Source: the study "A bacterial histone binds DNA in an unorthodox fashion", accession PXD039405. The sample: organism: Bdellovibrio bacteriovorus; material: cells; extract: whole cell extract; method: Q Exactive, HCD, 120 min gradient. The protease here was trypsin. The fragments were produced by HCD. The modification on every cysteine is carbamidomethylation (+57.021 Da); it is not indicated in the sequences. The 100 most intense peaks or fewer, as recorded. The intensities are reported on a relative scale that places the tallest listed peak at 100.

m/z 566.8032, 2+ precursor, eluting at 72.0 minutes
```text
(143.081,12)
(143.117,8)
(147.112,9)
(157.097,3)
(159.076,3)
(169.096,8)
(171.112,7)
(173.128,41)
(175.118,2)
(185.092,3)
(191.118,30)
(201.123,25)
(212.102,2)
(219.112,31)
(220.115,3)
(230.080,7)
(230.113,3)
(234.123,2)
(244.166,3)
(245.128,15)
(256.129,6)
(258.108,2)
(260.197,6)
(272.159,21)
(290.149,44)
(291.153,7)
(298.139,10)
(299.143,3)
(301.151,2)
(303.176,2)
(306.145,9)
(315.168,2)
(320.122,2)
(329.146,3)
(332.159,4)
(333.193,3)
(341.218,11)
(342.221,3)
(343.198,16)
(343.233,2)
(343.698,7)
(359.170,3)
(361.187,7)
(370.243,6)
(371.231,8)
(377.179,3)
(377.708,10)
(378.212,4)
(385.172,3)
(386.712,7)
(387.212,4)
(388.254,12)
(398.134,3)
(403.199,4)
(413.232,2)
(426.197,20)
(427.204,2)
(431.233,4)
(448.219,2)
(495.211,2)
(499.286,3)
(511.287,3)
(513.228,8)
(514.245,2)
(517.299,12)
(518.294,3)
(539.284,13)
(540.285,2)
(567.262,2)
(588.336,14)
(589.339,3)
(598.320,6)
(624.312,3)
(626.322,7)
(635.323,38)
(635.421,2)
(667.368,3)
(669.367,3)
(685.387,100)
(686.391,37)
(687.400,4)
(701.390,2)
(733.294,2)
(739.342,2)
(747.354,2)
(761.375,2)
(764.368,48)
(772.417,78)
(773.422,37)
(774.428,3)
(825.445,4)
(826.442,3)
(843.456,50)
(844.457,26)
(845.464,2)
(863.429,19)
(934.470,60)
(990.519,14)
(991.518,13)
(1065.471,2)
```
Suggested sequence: AAFASPAEQLK 99%
Modified residues: none
Formula: C51H81N13O16
Monoisotopic mass: 1131.5924 Da
Precursor mass error: -0.5 ppm
Intensity explained: 65%
Cleavages seen: 9 of 10
From protein: Two-component response regulator (Bd2402, Q6MKI8)
Protein's organism: Bdellovibrio bacteriovorus
Neutral mass: 1131.592 Da
Order not fixed by the main ion series: none
What each peak is: 143.08 (b2), 147.11 (y1), 157.10 (int(SP-CO)), 159.08 (int(AS)), 169.10 (int(PA)), 185.09 (int(SP)), 191.12 (int(AF-CO)), 219.11 (int(AF)), 220.12 (int(AF) 13C), 230.11 (int(EQ-CO)), 256.13 (int(ASP)), 258.11 (int(EQ)), 260.20 (y2), 290.15 (b3), 291.15 (b3 13C), 298.14 (int(PAE)), 299.14 (int(PAE) 13C), 306.15 (int(FAS)), 329.15 (int(AEQ)), 333.19 (a4), 343.20 (y6++), 343.70 (y6++ 13C), 361.19 (b4), 370.24 (y3-H2O), 371.23 (y3-NH3), 377.18 (int(AFAS)), 377.71 (y7-H2O++), 378.21 (y7-H2O++ 13C), 385.17 (int(SPAE)), 386.71 (y7++), 387.21 (y7++ 13C), 388.25 (y3), 403.20 (int(FASP)), 426.20 (int(PAEQ)), 427.20 (int(PAEQ) 13C), 448.22 (b5), 499.29 (y4-H2O), 517.30 (y4), 539.28 (int(PAEQL)), 540.29 (int(PAEQL) 13C), 588.34 (y5), 589.34 (y5 13C), 667.37 (y6-H2O), 685.39 (y6), 686.39 (y6 13C), 687.40 (y6 13C2), 772.42 (y7), 773.42 (y7 13C), 774.43 (y7 13C2), 825.45 (y8-H2O), 826.44 (y8-H2O 13C), 843.46 (y8), 844.46 (y8 13C), 845.46 (y8 13C2), 990.52 (y9), 991.52 (y9 13C)
Probable second peptide in the scan: TVAVEGFANAR [z=2] - 175.12 (y1), 201.12 (b2), 272.16 (b3), 431.23 (y4), 635.32 (y6), 764.37 (y7), 934.47 (y9)